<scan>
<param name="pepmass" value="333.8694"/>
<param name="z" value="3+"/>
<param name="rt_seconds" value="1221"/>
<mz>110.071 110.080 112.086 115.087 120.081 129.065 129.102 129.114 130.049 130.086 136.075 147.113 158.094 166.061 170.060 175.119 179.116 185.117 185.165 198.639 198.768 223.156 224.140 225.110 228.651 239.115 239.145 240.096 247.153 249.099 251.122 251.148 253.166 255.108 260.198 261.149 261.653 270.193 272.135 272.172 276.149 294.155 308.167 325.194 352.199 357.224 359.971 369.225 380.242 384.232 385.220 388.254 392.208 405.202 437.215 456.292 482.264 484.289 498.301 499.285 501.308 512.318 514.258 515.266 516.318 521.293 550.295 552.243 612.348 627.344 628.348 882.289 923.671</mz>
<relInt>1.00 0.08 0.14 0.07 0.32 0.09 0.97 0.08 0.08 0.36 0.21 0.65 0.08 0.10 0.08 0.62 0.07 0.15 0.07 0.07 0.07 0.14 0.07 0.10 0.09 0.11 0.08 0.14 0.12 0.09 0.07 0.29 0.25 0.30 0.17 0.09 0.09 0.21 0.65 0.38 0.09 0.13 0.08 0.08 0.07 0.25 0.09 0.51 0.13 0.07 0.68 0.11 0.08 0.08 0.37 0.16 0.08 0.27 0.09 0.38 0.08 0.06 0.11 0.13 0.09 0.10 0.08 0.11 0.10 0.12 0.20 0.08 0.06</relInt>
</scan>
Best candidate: DRLVQQLK [0.99]
Modified residues: none; Precursor mass error: -0.9 ppm; Observed mass: 998.586 Da; Order not fixed by the main ion series: D1-R2
Labelled peaks: imm R-NH3 (112.086) | y1-H2O (129.102) | imm R (129.114) | y1-NH3 (130.086) | y1 (147.113) | b2-NH3 (255.108) | y2 (260.198) | b2 (272.135) | a3 (357.224) | b3 (385.220) | y3 (388.254) | a4 (456.292) | b4 (484.289) | y4-H2O (498.301) | y4-NH3 (499.285) | y4 (516.318) | b5 (612.348)

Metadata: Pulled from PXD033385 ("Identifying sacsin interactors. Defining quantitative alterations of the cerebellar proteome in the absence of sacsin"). Species in the dataset: Homo sapiens and Mus musculus. Sample conditions: strain: C57BL/6; material: cerebellum; genotype: Sacs knockout; extract: whole tissue lysate (8 M urea); method: Orbitrap Exploris 480. The sample was digested using trypsin. Which fragmentation method? HCD.